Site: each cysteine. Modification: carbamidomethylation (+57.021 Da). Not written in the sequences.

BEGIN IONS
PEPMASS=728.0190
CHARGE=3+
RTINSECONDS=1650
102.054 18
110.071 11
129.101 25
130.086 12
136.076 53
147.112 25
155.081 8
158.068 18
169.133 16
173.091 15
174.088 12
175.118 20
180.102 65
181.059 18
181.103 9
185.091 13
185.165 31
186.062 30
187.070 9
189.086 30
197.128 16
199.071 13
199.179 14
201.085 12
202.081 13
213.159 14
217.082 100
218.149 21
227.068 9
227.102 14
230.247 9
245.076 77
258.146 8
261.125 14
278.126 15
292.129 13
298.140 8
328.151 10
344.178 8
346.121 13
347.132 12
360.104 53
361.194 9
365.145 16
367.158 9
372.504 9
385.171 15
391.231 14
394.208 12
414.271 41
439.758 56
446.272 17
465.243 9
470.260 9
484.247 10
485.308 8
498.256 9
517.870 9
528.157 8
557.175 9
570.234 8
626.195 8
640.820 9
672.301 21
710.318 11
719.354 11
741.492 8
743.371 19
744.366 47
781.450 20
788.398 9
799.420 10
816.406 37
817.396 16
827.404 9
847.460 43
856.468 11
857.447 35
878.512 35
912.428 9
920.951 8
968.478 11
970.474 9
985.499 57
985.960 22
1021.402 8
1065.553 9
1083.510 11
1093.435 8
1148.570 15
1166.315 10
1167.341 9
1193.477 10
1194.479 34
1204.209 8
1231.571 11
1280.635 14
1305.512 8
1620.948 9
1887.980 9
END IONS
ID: DEDEPPGHLQGEPPAQAPVAK 0.90
Elemental formula: C94H144N26O34
Explained intensity: 32%
Backbone bonds with an ion: 9 of 20
Neutral mass: 2181.035 Da
Annotated peaks:
  147.112 y1
  218.149 y2
  414.271 y4
  485.308 y5
  781.450 y8
  391.231 y8^2+
  878.512 y9
  439.758 y9^2+
  847.460 y17^2+
  245.076 b2
  360.104 b3
  129.101 y1-H2O
  130.086 y1-NH3
  227.068 b2-H2O
  217.082 a2
  394.208 int PPAQ
  465.243 int PPAQA
  102.054 Imm-E
  110.071 Imm-H

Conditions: Conditions of this sample: run type: standard. Fragmentation: HCD. The sample consists of synthetic peptides.